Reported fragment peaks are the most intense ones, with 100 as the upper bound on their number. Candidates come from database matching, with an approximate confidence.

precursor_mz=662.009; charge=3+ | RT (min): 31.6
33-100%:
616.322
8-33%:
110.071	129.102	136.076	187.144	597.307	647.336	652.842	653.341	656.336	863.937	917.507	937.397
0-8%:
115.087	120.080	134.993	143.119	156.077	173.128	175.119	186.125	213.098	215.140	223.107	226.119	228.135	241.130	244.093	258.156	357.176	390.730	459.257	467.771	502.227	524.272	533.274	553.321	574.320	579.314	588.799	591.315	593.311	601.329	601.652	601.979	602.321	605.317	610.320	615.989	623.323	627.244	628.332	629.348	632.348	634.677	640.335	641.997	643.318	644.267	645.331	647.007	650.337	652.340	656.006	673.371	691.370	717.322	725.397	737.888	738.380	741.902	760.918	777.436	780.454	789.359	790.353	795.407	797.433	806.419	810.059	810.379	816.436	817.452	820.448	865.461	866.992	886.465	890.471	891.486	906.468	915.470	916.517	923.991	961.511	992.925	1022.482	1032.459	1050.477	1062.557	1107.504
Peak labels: 156.077 (y1 +H), 213.098 (y2 +G), 553.321 (y5 +ALR), 467.771 (y8^2+ +PQR), 691.370 (y12^2+), 741.902 (y13^2+ +T), 806.419 (y14^2+ +E), 863.937 (y15^2+ +D), 258.156 (b2 +TR), 502.227 (b4 +DE), 717.322 (b6 +TN), 937.397 (b8 +YG), 1050.477 (b9 +I), 886.465 (b15^2+), 820.448 (y7-NH3), 917.507 (y8-NH3), 459.257 (y8-NH3^2+), 241.130 (b2-NH3), 906.468 (b16-NH3^2+), 656.006 (prec-H2O^3+), 656.336 (prec-NH3^3+), 110.071 (Imm-H), 136.076 (Imm-Y)
Candidate sequences:
* TRDETNYGIPQRALRGH [almost certain]
Modified residues: none
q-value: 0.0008
Protein's organism: Homo sapiens
Order not shown by the fragments: T1-R2, Y7-G8, P10-R12, A13-R15

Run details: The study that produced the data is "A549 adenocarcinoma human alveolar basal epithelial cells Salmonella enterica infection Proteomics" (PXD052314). Species listed for the study: Escherichia coli and Homo sapiens. Sample details: strain: A549; material: cells. Digestion enzyme: none used. For these measurements the instrument was Orbitrap Exploris 480 and fragmentation was done by HCD.